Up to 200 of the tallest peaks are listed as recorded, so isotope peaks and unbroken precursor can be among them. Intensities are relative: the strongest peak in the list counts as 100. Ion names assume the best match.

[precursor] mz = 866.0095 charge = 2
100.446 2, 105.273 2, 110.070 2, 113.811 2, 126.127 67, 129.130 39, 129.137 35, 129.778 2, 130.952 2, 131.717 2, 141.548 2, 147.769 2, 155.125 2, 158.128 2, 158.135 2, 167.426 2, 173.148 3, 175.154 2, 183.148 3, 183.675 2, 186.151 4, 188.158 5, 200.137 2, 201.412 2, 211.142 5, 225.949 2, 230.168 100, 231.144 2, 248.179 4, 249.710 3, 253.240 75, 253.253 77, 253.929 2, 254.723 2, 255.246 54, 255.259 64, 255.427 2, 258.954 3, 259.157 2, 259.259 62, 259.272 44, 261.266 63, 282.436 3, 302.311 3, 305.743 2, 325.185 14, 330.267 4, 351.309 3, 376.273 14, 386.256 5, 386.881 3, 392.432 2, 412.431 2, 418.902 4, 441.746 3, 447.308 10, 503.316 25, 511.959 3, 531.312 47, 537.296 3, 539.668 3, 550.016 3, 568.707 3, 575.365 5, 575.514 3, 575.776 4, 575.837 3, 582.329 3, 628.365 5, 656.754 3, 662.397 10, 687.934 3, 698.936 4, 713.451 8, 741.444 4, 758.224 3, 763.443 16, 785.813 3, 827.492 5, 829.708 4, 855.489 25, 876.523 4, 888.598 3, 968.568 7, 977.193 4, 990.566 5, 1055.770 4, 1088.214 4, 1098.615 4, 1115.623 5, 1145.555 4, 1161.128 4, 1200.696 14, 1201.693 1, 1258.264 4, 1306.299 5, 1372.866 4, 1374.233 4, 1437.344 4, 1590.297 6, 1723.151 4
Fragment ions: 376.273 = y1 | 447.308 = y2 | 575.365 = y3 | 662.397 = y4 | 763.443 = y5 | 876.523 = y6 | 990.566 = y7 | 1200.696 = y9 | 531.312 = b2 | 628.365 = b3 | 741.444 = b4 | 855.489 = b5 | 968.568 = b6 | 503.316 = a2 | 713.451 = a4 | 827.492 = a5 | 230.168 = whole tag | 126.127 = reporter | 129.130 = reporter | 129.137 = reporter | 1201.693 = y9 isotope
First choice: [Acetyl]-MK[TMT6plex]PLNITSQAK[TMT6plex] (99%)
Error: -7.0 ppm | Explained intensity: 40% | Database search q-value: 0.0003 | Protein match: Beta-1,4-galactosyltransferase (MGAL_10B048680, A0A8B6FB89) | Protein positions: 1-11 | Neutral mass: 1730.004 Da | Residues whose order the peaks leave open: M1-K2

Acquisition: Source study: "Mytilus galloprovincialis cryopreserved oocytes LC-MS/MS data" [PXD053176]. The sample originates from Mytilus galloprovincialis. Protein digestion was performed with trypsin. The experiment used LTQ Orbitrap Elite as its mass spectrometer.